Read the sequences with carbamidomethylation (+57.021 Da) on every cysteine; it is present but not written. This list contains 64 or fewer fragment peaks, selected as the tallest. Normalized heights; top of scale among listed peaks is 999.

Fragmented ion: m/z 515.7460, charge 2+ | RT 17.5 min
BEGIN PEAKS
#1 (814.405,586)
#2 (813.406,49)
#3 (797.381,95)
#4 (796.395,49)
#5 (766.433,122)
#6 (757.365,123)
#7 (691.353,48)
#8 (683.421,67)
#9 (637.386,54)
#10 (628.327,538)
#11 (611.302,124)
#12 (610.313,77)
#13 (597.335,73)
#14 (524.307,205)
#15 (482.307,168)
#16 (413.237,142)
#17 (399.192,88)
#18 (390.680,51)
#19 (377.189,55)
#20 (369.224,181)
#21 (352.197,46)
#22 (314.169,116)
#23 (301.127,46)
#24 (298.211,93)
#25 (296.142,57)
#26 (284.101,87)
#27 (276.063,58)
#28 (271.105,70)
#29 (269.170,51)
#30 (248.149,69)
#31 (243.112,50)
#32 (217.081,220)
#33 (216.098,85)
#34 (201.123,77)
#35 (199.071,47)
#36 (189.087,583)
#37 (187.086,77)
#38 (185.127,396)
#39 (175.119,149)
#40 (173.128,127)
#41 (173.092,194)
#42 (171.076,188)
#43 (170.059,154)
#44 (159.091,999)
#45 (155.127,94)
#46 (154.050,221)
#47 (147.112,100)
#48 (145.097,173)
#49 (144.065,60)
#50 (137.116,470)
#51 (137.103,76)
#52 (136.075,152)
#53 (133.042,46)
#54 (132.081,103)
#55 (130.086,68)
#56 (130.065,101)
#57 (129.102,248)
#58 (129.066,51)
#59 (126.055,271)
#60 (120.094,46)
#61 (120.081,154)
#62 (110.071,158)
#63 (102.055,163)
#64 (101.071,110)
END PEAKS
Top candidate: SEWNTVER[+10.0083], 99%
Precursor error: +1.9 ppm
Matched intensity: 47%
Bond coverage: 5 of 7
Protein match: Pescadillo homolog (PES1, O00541)
Residues: 99-106
Species: Homo sapiens
Precursor neutral mass: 1029.477 Da
Order not shown by the fragments: S1-E2, N4-T5
Assignments: 185.127 (y1 +R[+10.0083]) | 314.169 (y2 +E) | 413.237 (y3 +V) | 628.327 (y5 +NT) | 814.405 (y6 +W) | 217.081 (b2 +SE) | 610.313 (y5-H2O) | 611.302 (y5-NH3) | 796.395 (y6-H2O) | 797.381 (y6-NH3) | 399.192 (y6-NH3(2+)) | 199.071 (b2-H2O) | 189.087 (a2) | 173.128 (int TV-CO) | 201.123 (int TV) | 216.098 (int NT) | 301.127 (int WN) | 102.055 (imm. E) | 159.091 (imm. W)

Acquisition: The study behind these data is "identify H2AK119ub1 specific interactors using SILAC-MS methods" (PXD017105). Species: Homo sapiens. The sample: strain: HEK293T; material: nuclear extract pull-down; extract: mononucleosome pull-down, in-gel digest; bait: H2AK119ub1 mononucleosome and unmodified H2A mononucleosome mixed. Protease for the digest: trypsin. Acquisition: HCD on Q Exactive.